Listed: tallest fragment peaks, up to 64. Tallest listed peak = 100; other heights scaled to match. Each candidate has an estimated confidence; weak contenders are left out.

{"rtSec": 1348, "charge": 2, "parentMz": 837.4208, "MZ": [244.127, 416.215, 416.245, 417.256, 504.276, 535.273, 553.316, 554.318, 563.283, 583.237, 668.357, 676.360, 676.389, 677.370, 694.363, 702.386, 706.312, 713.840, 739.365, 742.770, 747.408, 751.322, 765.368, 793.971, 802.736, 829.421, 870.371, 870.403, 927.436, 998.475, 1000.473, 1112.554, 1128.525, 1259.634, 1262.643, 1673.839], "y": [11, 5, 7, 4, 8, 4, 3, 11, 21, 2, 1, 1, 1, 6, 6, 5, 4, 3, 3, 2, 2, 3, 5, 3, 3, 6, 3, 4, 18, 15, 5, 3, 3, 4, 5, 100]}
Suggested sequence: TADKFIAGMADHPATK
Match confidence: 0.99
Chemical formula: C73H116N20O23S
Calculated mass: 1672.8243 Da
Error: +1.6 ppm
Share of listed intensity explained: 62%
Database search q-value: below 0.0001
Taxon: Brucella abortus
Measured neutral mass: 1672.827 Da
Order not shown by the fragments: T1-K4, A10-D11, P13-A14, T15-K16
Explained peaks: y4 (416.245), y5 +H (553.316), y7 +AD (739.365), y8 +M (870.403), y9 +G (927.436), y10 +A (998.475), b4 (416.215), b5 +F (563.283), b6 +I (676.360), b7 +A (747.408), b14++ (713.840), precursor (1673.839)

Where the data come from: This sample is of Brucella abortus origin. The sample: material: cell lysate; extract: Strep-tag affinity pull-down of MpcA (MagStrep XT beads). The protein sample was treated with trypsin for digestion. Measured on timsTOF Pro.